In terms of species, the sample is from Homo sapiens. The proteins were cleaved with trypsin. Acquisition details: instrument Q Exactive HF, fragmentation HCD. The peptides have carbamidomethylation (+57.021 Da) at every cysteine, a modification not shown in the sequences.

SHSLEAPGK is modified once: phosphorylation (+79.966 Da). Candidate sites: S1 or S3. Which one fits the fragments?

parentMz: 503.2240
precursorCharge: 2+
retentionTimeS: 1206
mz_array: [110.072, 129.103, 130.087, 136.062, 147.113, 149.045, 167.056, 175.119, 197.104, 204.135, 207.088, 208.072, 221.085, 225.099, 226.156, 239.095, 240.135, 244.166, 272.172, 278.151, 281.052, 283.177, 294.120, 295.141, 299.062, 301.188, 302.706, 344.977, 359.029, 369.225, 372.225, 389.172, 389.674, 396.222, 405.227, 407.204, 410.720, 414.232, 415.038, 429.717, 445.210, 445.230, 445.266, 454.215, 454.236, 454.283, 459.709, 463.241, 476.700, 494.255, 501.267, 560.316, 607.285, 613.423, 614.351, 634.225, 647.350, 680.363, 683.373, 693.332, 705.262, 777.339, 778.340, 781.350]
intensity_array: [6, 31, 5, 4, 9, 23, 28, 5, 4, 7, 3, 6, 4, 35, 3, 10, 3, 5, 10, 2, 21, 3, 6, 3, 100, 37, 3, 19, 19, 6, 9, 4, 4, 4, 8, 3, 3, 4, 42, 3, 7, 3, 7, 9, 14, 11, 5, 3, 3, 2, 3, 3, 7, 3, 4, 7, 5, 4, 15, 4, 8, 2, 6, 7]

The signal assigned to b2 at 225.099, y8 2+ at 459.709 and y7 at 781.350 is compatible with S3 and not with S1. The modification resides on S3; written in full, SHS[Phospho]LEAPGK.

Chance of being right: 99%
Fragment matches:
* 147.11 = y1
* 204.14 = y2
* 301.19 = y3
* 372.23 = y4
* 501.27 = y5
* 614.35 = y6
* 781.35 = y7
* 459.71 = y8 2+
* 225.10 = b2
* 634.23 = b5
* 705.26 = b6
* 129.10 = y1-H2O
* 130.09 = y1-NH3
* 283.18 = y3-H2O
* 683.37 = y7-H3PO4
* 410.72 = y8-H3PO4 2+
* 207.09 = b2-H2O
* 294.12 = b3-H3PO4
* 407.20 = b4-H3PO4
* 607.29 = b6-H3PO4
* 197.10 = a2
* 454.24 = precursor-H3PO4 2+
* 110.07 = imm. H